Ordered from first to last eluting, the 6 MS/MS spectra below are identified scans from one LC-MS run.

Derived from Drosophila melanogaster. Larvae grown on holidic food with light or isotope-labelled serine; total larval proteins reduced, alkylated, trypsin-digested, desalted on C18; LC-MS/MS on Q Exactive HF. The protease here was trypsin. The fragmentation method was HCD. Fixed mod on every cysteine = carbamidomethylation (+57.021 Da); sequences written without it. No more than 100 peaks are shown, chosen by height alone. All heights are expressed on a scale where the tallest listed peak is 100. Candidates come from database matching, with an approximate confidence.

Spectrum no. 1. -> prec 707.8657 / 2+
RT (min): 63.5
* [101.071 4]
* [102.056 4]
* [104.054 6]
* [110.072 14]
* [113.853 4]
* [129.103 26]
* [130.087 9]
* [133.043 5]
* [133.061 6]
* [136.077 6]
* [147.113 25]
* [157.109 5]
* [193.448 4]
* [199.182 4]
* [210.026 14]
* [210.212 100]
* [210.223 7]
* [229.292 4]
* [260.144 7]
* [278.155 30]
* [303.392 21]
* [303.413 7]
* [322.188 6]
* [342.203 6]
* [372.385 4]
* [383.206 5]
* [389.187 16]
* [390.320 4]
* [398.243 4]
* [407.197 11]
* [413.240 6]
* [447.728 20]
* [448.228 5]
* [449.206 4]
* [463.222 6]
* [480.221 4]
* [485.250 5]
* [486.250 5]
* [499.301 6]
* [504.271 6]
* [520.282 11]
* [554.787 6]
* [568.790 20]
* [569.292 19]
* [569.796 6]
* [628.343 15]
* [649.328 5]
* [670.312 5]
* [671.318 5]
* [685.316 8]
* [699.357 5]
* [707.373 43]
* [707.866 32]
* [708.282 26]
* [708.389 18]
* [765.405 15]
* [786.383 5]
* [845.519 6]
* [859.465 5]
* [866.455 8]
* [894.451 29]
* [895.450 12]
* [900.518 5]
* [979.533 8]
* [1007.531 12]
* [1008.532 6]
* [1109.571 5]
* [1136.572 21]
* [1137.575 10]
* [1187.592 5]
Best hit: RQTIEHEIEMK isolated at M+1
Match confidence: 0.99
Bonds covered: 7 of 10
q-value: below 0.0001
Residues the ladder does not order: R1-I4
Annotated peaks: 101.071 [immonium Q], 102.056 [immonium E], 104.054 [immonium M], 110.072 [immonium H], 129.103 [y1-H2O], 130.087 [y1-NH3], 147.113 [y1], 260.144 [y2-H2O], 278.155 [y2], 383.206 [b6^2+], 389.187 [y3-H2O], 407.197 [y3], 447.728 [b7^2+], 448.228 [b7^2+ iso1], 449.206 [y7-H2O^2+], 499.301 [b4], 504.271 [b8^2+], 520.282 [y4], 568.790 [b9^2+], 569.292 [b9^2+ iso1], 569.796 [b9^2+ iso2], 628.343 [b5], 649.328 [y5], 765.405 [b6], 786.383 [y6], 866.455 [a7], 894.451 [b7], 895.450 [b7 iso1], 979.533 [a8], 1007.531 [b8], 1008.532 [b8 iso1], 1136.572 [b9], 1137.575 [b9 iso1]

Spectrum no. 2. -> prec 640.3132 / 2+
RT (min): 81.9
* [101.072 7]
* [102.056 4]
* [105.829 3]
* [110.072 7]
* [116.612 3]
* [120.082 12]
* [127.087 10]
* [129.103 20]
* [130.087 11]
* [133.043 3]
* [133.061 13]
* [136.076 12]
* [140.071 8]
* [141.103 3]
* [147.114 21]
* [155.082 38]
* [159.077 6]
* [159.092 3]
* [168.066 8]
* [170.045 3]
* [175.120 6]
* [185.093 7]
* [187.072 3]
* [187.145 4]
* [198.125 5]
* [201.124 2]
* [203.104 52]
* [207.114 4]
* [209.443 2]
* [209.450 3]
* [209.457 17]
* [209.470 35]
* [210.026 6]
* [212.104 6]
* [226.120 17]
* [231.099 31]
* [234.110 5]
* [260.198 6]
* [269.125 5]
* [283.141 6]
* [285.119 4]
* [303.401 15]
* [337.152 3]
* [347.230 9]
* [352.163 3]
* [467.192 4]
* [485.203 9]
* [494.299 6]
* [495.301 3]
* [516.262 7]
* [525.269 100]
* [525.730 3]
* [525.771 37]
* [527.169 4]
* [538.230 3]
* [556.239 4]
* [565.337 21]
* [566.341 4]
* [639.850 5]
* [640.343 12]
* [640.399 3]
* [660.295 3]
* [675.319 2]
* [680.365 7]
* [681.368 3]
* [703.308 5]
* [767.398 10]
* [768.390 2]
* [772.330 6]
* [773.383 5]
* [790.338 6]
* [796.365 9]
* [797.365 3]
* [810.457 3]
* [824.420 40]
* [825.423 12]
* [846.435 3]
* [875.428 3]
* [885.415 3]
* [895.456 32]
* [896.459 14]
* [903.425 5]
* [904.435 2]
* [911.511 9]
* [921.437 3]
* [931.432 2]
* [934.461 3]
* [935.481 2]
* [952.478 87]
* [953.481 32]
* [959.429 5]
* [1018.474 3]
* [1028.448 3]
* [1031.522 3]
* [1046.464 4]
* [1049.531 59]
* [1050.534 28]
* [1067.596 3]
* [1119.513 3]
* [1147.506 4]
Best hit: TEPGAGSDAFSLK
Match confidence: 0.99
Bonds covered: 11 of 12
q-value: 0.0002
Residues the ladder does not order: T1-E2
Annotated peaks: 102.056 [immonium E], 120.082 [immonium F], 127.087 [int(PG-CO)], 129.103 [y1-H2O], 130.087 [y1-NH3], 147.114 [y1], 155.082 [int(PG)], 159.077 [int(DA-CO)], 187.072 [int(DA)], 201.124 [int(SL)], 203.104 [a2], 226.120 [int(PGA)], 231.099 [b2], 260.198 [y2], 283.141 [int(PGAG)], 347.230 [y3], 485.203 [int(PGAGSD)], 494.299 [y4], 495.301 [y4 iso1], 516.262 [y11-H2O^2+], 525.269 [y11^2+], 525.771 [y11^2+ iso1], 565.337 [y5], 566.341 [y5 iso1], 680.365 [y6], 681.368 [y6 iso1], 767.398 [y7], 824.420 [y8], 825.423 [y8 iso1], 895.456 [y9], 896.459 [y9 iso1], 934.461 [y10-H2O], 952.478 [y10], 953.481 [y10 iso1], 1031.522 [y11-H2O], 1049.531 [y11], 1050.534 [y11 iso1]

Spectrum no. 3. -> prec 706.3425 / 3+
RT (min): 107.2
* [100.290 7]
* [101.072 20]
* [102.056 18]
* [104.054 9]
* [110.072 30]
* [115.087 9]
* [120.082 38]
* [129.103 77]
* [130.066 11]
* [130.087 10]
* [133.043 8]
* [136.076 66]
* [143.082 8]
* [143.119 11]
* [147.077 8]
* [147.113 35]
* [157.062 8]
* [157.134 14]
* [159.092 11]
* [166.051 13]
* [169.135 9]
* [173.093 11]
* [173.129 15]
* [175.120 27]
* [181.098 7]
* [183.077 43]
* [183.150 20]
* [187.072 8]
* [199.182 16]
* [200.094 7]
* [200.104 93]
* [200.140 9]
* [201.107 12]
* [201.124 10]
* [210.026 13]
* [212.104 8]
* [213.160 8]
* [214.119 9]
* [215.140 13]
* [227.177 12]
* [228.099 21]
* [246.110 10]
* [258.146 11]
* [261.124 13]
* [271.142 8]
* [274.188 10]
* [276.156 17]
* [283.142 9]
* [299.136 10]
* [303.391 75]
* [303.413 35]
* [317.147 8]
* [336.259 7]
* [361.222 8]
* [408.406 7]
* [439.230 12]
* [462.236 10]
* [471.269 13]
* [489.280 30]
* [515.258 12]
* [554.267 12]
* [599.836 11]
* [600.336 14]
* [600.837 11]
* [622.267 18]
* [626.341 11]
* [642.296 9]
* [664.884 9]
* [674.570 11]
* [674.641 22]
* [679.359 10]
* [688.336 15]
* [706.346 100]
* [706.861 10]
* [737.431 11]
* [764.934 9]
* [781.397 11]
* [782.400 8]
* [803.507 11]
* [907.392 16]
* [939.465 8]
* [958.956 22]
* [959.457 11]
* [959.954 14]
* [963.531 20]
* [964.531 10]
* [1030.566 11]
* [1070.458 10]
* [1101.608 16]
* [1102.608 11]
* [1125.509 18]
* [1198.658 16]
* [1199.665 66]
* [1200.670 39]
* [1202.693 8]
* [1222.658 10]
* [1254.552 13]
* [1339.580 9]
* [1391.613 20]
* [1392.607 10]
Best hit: AQVNAQIHEFNEICWEK isolated at M+1
Match confidence: 0.99
Bonds covered: 8 of 16
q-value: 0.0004
Residues the ladder does not order: A1-Q2, V3-I7, F10-I13
Annotated peaks: 101.072 [immonium Q], 102.056 [immonium E], 110.072 [immonium H], 120.082 [immonium F], 129.103 [y1-H2O], 130.087 [y1-NH3], 133.043 [immonium C(cam)], 147.113 [y1], 159.092 [immonium W], 183.077 [b2-NH3], 200.104 [b2], 201.107 [b2 iso1], 258.146 [y2-H2O], 276.156 [y2], 462.236 [y3], 622.267 [y4], 958.956 [y15^2+], 959.457 [y15^2+ iso1], 959.954 [y15^2+ iso2], 1125.509 [y8], 1254.552 [y9], 1391.613 [y10], 1392.607 [y10 iso1]

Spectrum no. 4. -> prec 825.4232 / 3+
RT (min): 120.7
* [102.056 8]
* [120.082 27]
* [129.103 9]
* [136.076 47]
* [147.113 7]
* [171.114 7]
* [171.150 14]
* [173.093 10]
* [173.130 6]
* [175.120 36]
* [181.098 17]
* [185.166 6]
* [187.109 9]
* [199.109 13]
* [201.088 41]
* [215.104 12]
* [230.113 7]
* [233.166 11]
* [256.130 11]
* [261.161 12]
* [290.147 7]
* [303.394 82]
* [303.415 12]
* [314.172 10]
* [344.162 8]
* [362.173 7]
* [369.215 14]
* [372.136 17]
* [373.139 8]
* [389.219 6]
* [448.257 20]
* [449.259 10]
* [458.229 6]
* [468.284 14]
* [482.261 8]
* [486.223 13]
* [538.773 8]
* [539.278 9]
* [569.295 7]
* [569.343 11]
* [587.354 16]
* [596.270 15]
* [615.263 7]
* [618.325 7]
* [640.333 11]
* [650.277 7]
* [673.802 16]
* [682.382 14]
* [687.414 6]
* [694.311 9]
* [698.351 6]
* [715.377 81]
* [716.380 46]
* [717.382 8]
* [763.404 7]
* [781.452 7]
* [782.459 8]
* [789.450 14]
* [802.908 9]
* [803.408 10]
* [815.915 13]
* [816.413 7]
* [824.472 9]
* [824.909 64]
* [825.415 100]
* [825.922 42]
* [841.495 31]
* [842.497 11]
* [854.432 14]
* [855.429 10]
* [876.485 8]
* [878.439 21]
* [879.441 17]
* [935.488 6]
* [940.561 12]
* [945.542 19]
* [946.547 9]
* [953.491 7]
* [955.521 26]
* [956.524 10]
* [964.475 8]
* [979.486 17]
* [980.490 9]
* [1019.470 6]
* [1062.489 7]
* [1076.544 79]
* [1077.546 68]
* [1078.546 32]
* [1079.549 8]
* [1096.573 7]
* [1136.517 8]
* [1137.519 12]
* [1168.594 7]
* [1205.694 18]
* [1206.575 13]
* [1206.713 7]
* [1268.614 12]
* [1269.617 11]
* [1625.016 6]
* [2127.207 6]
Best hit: AELPASLVGDVDVEPTYPQTVDR isolated at M+3
Match confidence: 0.99
Bonds covered: 15 of 22
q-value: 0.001
Residues the ladder does not order: A1-E2, P4-A5, G9-D10, V11-E14, Q19-T20
Annotated peaks: 102.056 [immonium E], 136.076 [immonium Y], 173.093 [a2], 175.120 [y1], 201.088 [b2], 256.130 [int(PAS)], 290.147 [y2], 314.172 [b3], 344.162 [int(PTY-H2O)], 362.173 [int(PTY)], 369.215 [int(LPAS)], 389.219 [y3], 468.284 [int(PASLV)], 482.261 [b5], 538.773 [y9^2+], 539.278 [y9^2+ iso1], 569.295 [b6], 618.325 [y5], 682.382 [b7], 698.351 [y6-NH3], 715.377 [y6], 716.380 [y6 iso1], 717.382 [y6 iso2], 781.452 [b8], 782.459 [b8 iso1], 878.439 [y7], 879.441 [y7 iso1], 935.488 [b10-H2O], 953.491 [b10], 979.486 [y8], 980.490 [y8 iso1], 1076.544 [y9], 1077.546 [y9 iso1], 1078.546 [y9 iso2], 1079.549 [y9 iso3]

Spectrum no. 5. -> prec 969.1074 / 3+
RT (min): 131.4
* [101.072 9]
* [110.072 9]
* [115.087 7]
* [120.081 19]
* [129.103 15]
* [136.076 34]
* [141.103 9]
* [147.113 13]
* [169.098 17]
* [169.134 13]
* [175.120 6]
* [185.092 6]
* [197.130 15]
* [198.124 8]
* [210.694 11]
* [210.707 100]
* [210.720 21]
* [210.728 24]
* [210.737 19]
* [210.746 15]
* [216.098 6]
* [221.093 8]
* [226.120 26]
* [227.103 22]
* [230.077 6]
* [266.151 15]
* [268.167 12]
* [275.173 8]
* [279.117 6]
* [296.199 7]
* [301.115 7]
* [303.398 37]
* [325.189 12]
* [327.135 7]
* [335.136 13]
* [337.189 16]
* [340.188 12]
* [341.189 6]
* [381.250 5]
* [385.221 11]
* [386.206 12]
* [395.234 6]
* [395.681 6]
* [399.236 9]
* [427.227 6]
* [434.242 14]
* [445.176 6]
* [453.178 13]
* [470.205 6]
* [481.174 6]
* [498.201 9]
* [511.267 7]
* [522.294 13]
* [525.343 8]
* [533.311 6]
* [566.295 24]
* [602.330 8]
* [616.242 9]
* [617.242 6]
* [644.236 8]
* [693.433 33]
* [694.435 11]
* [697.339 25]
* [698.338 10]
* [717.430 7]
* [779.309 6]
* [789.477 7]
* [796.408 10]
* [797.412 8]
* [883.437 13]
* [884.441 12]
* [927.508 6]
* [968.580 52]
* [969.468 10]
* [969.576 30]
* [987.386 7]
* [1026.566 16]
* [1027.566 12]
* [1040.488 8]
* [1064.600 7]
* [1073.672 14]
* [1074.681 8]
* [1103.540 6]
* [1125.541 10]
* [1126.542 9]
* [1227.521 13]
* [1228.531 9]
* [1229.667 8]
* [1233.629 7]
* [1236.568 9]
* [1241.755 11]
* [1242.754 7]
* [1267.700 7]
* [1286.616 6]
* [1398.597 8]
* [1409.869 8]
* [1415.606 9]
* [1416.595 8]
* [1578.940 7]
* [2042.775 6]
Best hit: YGNYYYYFMNTGLQNQSVMYQQK isolated at M+2
Match confidence: 0.98
Bonds covered: 12 of 22
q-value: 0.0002
Residues the ladder does not order: Y1-G2, F8-Q14, N15-Q16, Y20-Q21
Annotated peaks: 101.072 [immonium Q], 120.081 [immonium F], 129.103 [y1-H2O], 136.076 [immonium Y], 147.113 [y1], 221.093 [b2], 275.173 [y2], 335.136 [b3], 385.221 [y3-H2O], 386.206 [y3-NH3], 470.205 [a4], 481.174 [b4-NH3], 498.201 [b4], 566.295 [y4], 644.236 [b5-NH3], 697.339 [y5], 698.338 [y5 iso1], 796.408 [y6], 797.412 [y6 iso1], 883.437 [y7], 884.441 [y7 iso1], 987.386 [b7], 1040.488 [y17^2+], 1125.541 [y9], 1126.542 [y9 iso1], 1236.568 [y10-NH3]

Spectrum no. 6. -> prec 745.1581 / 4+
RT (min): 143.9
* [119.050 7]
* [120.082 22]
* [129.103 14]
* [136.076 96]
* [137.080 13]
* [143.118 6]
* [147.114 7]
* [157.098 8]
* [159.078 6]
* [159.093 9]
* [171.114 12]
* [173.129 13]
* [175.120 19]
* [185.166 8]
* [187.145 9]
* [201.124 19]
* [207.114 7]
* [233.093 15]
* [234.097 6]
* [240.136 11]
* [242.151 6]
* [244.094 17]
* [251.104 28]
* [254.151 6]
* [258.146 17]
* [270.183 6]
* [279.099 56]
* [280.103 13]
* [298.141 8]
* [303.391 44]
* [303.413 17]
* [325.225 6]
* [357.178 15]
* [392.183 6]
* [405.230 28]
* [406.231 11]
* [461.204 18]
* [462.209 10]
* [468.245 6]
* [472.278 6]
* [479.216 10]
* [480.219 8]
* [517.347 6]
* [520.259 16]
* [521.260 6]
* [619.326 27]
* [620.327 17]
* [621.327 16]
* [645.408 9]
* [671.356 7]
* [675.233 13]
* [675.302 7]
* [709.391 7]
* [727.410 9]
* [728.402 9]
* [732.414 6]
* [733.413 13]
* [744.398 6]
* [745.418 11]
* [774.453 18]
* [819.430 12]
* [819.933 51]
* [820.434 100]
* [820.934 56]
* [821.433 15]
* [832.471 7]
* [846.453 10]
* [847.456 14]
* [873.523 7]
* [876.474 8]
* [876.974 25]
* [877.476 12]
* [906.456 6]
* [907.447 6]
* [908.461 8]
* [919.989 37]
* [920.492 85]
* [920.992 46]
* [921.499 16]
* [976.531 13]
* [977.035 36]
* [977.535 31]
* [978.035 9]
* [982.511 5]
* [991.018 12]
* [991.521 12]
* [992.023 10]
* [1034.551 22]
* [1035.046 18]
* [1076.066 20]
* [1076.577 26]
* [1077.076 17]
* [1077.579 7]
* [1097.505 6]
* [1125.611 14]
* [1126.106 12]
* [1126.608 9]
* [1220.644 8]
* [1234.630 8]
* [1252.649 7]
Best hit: VGTLDQLVGLSDDLGKLDTYVEQITRK isolated at M+1
Match confidence: 0.99
Bonds covered: 13 of 26
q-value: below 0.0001
Residues the ladder does not order: V1-G2, L4-L7, G9-L10, S11-D13, L14-L17, T19-Y20, I24-R26
Annotated peaks: 129.103 [a2], 136.076 [immonium Y], 137.080 [immonium Y iso1], 147.114 [y1], 157.098 [b2], 240.136 [b3-H2O], 258.146 [b3], 270.183 [int(LVG)], 357.178 [int(LDQ)], 392.183 [int(YVE)], 468.245 [b5-H2O], 479.216 [int(DTYV)], 517.347 [y4], 645.408 [y5], 709.391 [b7-H2O], 727.410 [b7], 774.453 [y6], 832.471 [y14^2+], 873.523 [y7], 920.492 [b18^2+], 920.992 [b18^2+ iso1], 921.499 [b18^2+ iso2], 982.511 [y17-NH3^2+], 991.018 [y17^2+], 991.521 [y17^2+ iso1], 992.023 [y17^2+ iso2], 1076.066 [y19^2+], 1076.577 [y19^2+ iso1], 1077.076 [y19^2+ iso2], 1077.579 [y19^2+ iso3], 1125.611 [y20^2+], 1126.106 [y20^2+ iso1], 1126.608 [y20^2+ iso2], 1234.630 [y10-H2O], 1252.649 [y10]